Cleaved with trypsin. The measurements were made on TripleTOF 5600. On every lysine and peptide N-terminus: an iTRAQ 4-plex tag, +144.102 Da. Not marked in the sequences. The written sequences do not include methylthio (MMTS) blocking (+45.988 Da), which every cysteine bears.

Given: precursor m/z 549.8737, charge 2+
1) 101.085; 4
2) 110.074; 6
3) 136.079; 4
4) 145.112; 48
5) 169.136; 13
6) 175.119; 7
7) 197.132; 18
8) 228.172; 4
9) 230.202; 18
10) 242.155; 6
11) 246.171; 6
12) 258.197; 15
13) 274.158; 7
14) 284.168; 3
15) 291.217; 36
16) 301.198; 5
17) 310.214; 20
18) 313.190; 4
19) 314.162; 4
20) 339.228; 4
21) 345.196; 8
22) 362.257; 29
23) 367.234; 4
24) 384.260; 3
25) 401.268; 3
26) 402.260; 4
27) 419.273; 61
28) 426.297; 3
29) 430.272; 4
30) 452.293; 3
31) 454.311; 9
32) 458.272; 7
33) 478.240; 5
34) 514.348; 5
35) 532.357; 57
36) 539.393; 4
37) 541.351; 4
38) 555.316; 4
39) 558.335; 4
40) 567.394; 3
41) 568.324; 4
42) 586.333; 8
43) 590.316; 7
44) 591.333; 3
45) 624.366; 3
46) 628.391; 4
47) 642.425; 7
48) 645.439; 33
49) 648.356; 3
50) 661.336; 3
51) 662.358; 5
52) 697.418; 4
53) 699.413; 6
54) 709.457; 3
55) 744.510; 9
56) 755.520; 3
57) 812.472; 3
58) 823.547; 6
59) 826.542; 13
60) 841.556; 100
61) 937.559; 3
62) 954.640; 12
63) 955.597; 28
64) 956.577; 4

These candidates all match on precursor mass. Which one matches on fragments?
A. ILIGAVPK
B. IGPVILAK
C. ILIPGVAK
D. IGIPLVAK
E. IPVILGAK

It is E, IPVILGAK. How many b and y ions does each candidate match? 3 for A, 4 for B, 4 for C, 4 for D and 10 for E.

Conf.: 0.99
Interpreted peaks: {"841.556": "y7", "419.273": "y3", "532.357": "y4", "291.217": "y1", "645.439": "y5", "362.257": "y2", "310.214": "int PVI", "230.202": "a1", "258.197": "b1", "744.510": "y6", "454.311": "b3", "514.348": "y4-H2O", "567.394": "b4"}